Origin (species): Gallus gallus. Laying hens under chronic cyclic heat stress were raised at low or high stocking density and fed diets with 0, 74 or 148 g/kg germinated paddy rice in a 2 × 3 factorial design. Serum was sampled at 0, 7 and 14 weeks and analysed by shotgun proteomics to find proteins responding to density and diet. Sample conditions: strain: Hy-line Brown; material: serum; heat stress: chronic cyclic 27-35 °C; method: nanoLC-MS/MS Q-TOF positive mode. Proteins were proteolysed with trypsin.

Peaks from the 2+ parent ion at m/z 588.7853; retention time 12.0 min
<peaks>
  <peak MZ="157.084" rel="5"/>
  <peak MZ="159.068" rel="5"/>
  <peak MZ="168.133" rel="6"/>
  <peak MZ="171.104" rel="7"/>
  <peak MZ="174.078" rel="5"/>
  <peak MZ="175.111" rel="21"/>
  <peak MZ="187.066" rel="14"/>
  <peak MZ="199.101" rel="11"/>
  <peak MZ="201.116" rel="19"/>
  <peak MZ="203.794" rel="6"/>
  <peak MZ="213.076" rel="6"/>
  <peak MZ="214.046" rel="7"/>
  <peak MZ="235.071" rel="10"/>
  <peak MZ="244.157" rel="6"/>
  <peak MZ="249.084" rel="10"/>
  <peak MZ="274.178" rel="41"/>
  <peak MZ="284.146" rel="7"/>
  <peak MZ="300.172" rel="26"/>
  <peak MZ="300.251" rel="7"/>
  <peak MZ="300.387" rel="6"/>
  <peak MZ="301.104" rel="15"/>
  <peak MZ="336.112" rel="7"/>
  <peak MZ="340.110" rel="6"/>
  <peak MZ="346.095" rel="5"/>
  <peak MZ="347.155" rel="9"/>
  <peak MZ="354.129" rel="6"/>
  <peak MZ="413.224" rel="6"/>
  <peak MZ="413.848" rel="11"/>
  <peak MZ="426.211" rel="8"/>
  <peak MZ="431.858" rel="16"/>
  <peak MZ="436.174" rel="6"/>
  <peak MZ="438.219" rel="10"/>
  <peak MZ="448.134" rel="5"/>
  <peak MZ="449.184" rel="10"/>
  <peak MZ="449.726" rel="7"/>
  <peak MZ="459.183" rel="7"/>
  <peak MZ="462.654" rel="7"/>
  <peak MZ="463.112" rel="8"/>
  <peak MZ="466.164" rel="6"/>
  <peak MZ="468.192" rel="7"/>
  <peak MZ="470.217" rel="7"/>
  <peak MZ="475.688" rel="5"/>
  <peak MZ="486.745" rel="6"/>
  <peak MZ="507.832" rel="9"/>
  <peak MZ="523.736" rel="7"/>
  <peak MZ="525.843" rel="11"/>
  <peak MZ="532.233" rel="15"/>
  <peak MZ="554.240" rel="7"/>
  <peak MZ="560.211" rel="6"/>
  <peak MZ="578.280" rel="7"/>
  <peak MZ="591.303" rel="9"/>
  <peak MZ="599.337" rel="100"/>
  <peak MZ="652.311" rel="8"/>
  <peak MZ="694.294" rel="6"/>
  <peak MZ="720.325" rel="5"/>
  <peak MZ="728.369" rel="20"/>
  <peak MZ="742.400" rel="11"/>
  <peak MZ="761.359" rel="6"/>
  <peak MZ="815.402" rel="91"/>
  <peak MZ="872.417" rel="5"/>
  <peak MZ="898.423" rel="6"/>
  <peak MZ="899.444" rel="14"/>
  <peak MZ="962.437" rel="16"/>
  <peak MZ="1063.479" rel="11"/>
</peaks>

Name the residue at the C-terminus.
R, that is, arginine.

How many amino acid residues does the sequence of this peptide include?
Length: 10 residues.

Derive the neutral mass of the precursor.
It comes to 1175.556 Da, via (m/z − 1.00728) × 2.

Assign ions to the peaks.
y1 (175.111) | internal-M[Oxidation]S (235.071) | internal-TM[Oxidation] (249.084) | y2 (274.178) | y5(2+) (300.172) | internal-TM[Oxidation]S (336.112) | b4 (449.184) | y9-NH3(2+) (523.736) | y9(2+) (532.233) | b5-H2O (560.211) | y5 (599.337) | y6 (728.369) | y7 (815.402) | y8 (962.437) | y9 (1063.479)

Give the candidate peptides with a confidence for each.
ITM[Oxidation]SEPIDVR (confidence 0.99)

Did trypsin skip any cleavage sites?
No.

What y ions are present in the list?
y1, y2, y5, y6, y7, y8 and y9.

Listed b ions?
b4.